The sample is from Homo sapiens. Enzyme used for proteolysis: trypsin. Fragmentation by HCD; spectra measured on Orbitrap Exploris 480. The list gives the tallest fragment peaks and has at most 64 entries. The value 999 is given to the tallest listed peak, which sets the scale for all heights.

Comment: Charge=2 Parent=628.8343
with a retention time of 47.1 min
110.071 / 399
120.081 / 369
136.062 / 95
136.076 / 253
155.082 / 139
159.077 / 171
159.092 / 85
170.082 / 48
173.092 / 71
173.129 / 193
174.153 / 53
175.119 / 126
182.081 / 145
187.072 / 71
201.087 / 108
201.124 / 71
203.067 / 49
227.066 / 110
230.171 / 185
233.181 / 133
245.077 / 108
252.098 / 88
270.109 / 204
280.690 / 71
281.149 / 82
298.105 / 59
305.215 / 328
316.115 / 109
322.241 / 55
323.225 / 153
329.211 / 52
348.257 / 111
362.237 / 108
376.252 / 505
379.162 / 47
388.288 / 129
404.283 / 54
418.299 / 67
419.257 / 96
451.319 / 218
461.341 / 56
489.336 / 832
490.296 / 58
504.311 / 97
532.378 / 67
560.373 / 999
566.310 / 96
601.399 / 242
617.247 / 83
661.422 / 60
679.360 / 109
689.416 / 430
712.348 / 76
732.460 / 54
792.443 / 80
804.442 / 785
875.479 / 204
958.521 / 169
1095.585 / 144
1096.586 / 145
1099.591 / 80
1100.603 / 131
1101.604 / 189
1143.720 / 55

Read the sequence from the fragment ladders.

Precursor at m/z 628.8343 and 2+, hence neutral mass 1255.654 Da.

Series: b; read from: N-terminus; start: a proton (1.007):
b1 376.252: +375.245 = A with the terminal +304.21
b2 489.336: +113.084 = L/I
b3 560.373: +71.037 = A
b4 689.416: +129.043 = E
b5 804.442: +115.026 = D
b6 875.479: +71.037 = A
Step from the last b ion to MH+ less water: 363.17 = a gap that this step does not resolve

These singly charged ions give only part of the sequence: (+304.21)-ALAEDA[gap 363.17]. Any L could be I.

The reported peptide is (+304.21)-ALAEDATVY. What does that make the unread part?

The gap of 363.17 is TVY, calculated 363.179.
Calculated mass 1255.662 Da; observed 1255.654 Da.

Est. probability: 99%
Annotation:
- immonium Y, 136.076
- internal AT-18, 155.082
- internal DA-28, 159.077
- internal AT, 173.092
- internal TV-28, 173.129
- y1, 182.081
- internal DA, 187.072
- internal AE, 201.087
- internal TV, 201.124
- internal ED-18, 227.066
- internal ED, 245.077
- y2, 281.149
- internal AED-18, 298.105
- tag ion, 305.215
- internal AED, 316.115
- a1, 348.257
- b1, 376.252
- a2, 461.341
- b2, 489.336
- a3, 532.378
- b3, 560.373
- a4, 661.422
- b4, 689.416
- b5, 804.442
- b6, 875.479
- b7-18, 958.521